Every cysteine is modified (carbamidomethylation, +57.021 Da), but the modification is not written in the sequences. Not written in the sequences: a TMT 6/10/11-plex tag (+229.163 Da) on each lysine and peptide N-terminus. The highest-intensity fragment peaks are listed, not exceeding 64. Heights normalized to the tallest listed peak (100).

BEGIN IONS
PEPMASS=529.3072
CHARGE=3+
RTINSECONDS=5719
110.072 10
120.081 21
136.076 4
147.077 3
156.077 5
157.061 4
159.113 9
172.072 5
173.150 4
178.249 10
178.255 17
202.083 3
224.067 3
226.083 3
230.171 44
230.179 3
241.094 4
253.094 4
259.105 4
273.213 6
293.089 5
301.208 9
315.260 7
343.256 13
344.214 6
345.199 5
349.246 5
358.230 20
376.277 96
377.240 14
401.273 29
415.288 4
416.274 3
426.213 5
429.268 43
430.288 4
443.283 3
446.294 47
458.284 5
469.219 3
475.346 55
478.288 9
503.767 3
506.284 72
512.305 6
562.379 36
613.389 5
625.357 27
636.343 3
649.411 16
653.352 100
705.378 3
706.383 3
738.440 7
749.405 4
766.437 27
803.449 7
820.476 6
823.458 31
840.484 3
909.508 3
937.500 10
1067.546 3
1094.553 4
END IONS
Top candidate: FEFIGNSSVK (99%)
Modifications: only the fixed ones | Molecular formula: C68[13C]8H118N14[15N]2O20 | Mass error: +5.1 ppm | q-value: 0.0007 | Protein: Ferredoxin (Dhaf_2795, B8FXA0) | Residues: 571-580 | Organism: Desulfitobacterium hafniense | Precursor neutral mass: 1584.900 Da | Order not shown by the fragments: none
Assignments:
y1 376.277
y2 475.346
y3 562.379
y4 649.411
y6 820.476
b1 377.240
b2 506.284
b3 653.352
b4 766.437
b5 823.458
b6 937.500
y6-NH3 803.449
y7-H2O++ 458.284
a1 349.246
a2 478.288
a3 625.357
a4 738.440
a6 909.508
int. GN 172.072
int. NS 202.083
int. GNS-H2O 241.094
int. GNS 259.105
Imm-F 120.081
cleaved tag 230.171

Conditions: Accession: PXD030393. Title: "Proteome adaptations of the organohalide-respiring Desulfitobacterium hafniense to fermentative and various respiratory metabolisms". Organism of origin: Desulfitobacterium hafniense DCB-2. Recorded for this sample: strain: DCB-2; material: cells; extract: OFF-Gel peptide fraction; fraction: 04. Digestion of the proteins employed trypsin. These are HCD spectra acquired on Orbitrap Fusion Lumos.